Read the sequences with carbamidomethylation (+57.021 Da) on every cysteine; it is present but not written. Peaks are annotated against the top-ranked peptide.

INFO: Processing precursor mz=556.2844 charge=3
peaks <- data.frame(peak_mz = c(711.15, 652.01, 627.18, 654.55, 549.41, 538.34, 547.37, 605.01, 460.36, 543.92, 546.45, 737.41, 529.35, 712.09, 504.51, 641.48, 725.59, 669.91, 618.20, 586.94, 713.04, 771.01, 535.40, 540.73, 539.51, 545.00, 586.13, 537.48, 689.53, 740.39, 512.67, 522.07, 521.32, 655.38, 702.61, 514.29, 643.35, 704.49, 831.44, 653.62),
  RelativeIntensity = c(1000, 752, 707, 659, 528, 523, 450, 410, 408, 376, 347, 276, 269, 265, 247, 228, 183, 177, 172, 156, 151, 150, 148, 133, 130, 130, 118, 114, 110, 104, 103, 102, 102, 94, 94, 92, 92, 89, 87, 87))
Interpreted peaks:
547.37  y9++
605.01  y10++ +D
831.44  b7
ID: LDDDDKEINHLLAR
Certainty: moderate, 65%
Close rivals: TKKEYWFHSGLDR - very low, 5%
Measured neutral mass: 1665.831 Da

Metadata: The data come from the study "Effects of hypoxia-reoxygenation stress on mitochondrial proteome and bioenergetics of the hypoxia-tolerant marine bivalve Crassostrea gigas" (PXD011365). Derived from Magallana gigas. The sample: material: gill mitochondria; extract: phosphoprotein-enriched mitochondrial proteins. The protein sample was treated with trypsin for digestion. Fragment m/z values are accurate only to about 0.5.